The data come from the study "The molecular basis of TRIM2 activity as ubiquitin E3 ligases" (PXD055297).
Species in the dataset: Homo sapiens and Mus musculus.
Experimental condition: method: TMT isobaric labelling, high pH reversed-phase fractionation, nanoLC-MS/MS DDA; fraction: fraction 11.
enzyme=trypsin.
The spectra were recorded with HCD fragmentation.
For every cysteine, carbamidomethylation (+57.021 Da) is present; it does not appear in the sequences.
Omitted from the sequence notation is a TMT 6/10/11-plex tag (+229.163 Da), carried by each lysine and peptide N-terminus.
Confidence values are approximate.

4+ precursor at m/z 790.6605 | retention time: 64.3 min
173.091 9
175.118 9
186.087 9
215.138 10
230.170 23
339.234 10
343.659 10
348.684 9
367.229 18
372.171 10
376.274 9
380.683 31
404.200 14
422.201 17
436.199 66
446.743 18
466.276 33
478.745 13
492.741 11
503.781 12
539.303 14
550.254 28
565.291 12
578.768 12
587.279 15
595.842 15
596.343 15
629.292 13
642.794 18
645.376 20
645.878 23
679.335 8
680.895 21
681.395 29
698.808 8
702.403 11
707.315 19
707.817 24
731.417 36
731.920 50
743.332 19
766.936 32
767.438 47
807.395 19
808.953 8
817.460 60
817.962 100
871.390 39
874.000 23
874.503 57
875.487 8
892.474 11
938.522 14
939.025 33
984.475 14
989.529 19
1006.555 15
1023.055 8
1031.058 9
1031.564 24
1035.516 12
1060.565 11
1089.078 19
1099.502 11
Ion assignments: [(175.118, "y1 +R"), (466.276, "y4 +PPP"), (1006.555, "y8"), (503.781, "y8²⁺"), (539.303, "y9²⁺ +A"), (595.842, "y10²⁺ +L"), (645.376, "y11²⁺ +V"), (680.895, "y12²⁺ +A"), (731.417, "y13²⁺ +T"), (766.936, "y14²⁺ +A"), (817.460, "y15²⁺ +T"), (874.000, "y16²⁺ +I"), (938.522, "y17²⁺ +E"), (1031.058, "y19²⁺ +GQ"), (367.229, "b1 +H"), (629.292, "b3 +M[+15.9949]D"), (343.659, "b4²⁺ +G"), (743.332, "b5 +G"), (372.171, "b5²⁺"), (871.390, "b6 +Q"), (436.199, "b6²⁺"), (984.475, "b7 +I"), (492.741, "b7²⁺"), (1099.502, "b8 +D"), (550.254, "b8²⁺"), (578.768, "b9²⁺ +G"), (642.794, "b10²⁺ +Q"), (707.315, "b11²⁺ +E"), (702.403, "y6-NH3"), (892.474, "y7-NH3"), (446.743, "y7-NH3²⁺"), (989.529, "y8-NH3"), (1060.565, "y9-NH3"), (808.953, "y15-NH3²⁺"), (565.291, "b3-CH4SO"), (679.335, "b5-CH4SO"), (807.395, "b6-CH4SO"), (698.808, "b11-NH3²⁺"), (339.234, "a1"), (173.091, "internal-TA"), (186.087, "internal-GQ"), (215.138, "internal-IT"), (230.170, "cleaved tag"), (596.343, "y10²⁺ isotope"), (645.878, "y11²⁺ isotope"), (681.395, "y12²⁺ isotope"), (707.817, "b11²⁺ isotope"), (731.920, "y13²⁺ isotope"), (767.438, "y14²⁺ isotope"), (817.962, "y15²⁺ isotope")]
Best match: HM[+15.9949]DGGQIDGQEITATAVLAPW[+3.9949]PRPPPR
Confidence in the match: 90%
Runners-up: none
Molecular formula: C135[13C]4H220N39[15N]O42S; Calculated monoisotopic mass: 3158.6134 Da; Explained intensity: 80%; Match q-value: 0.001; Order not fixed by the main ion series: M2-D3, P20-R23